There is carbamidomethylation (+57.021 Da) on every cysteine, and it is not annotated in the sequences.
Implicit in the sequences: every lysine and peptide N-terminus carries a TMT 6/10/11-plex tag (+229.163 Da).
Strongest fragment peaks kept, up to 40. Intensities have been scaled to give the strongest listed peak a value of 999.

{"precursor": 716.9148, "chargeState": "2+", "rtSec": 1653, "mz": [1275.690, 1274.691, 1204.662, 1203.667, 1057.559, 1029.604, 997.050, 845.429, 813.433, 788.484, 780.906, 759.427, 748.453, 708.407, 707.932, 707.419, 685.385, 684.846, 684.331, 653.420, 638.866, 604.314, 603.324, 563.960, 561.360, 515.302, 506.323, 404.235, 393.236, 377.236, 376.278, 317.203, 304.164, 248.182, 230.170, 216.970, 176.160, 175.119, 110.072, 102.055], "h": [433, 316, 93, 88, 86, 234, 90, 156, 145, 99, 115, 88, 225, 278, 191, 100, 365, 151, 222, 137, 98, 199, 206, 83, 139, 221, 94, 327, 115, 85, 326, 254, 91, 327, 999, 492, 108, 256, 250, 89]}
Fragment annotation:
376.278,y1 +K
748.453,y4 +PQF
1029.604,y7 +PPS
515.302,y7^2+
317.203,b1 +S
404.235,b2 +S
685.385,b5 +PPS
1057.559,b8 +PQF
506.323,y2-NH3
708.407,parent-NH3^2+
230.170,cleaved tag
Ranked matches: {"SSPPSPQFK": 0.98}
Formula: C60[13C]8H107N13[15N]2O18; Matched intensity: 41%; Organism: Rattus norvegicus; Observed mass: 1431.815 Da; Order taken from the database: P3-S5, P6-F8

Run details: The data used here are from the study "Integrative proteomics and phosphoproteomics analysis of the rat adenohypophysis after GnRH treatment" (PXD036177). The sample was sourced from Rattus norvegicus. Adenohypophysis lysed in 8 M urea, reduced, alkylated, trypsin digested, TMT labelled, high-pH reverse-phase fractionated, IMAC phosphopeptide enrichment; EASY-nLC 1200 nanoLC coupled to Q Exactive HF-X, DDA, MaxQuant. Experimental condition: material: adenohypophysis; multiplexed conditions: negative control and GnRH (gonadorelin) treated. The protein sample was treated with trypsin for digestion. The method of fragmentation was HCD.